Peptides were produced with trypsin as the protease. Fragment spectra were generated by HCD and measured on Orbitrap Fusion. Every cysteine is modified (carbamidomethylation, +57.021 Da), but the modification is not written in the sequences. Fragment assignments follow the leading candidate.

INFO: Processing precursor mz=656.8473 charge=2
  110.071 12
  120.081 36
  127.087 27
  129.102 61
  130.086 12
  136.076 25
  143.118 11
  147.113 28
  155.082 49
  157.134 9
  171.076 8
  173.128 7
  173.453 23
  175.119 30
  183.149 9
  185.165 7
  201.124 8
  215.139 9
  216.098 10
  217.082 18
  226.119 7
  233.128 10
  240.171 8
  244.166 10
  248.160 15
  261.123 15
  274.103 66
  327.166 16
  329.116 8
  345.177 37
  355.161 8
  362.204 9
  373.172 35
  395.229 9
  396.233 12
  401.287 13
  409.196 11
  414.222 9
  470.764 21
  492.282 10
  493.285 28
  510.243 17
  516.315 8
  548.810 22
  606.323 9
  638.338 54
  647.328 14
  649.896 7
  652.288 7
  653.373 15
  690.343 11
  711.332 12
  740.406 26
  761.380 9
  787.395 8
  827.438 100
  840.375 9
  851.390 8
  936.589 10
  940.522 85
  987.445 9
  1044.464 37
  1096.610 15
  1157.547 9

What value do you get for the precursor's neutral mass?
A neutral mass of 1311.680 Da follows from (m/z − 1.00728) × 2.

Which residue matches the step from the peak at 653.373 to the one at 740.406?
The spacing of 87.033 matches serine (S), whose residue mass is 87.032.

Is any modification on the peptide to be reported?
None.

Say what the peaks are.
imm. H 110.071; y(1) 175.119; b(2) 217.082; b(3) 274.103; a(4) 345.177; b(4)-H2O 355.161; b(4) 373.172; y(3) 401.287; y(7)^2 414.222; y(8)^2 470.764; y(4) 516.315; y(10)^2 548.810; y(11)^2 606.323; y(5) 653.373; y(6) 740.406; y(7) 827.438; y(8) 940.522; y(10) 1096.610

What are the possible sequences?
* TDGVISSHDILR | 99%

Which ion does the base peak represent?
The peak at m/z 827.438 comes from y(7), that is, the last 7 residues (SSHDILR), charge 1+.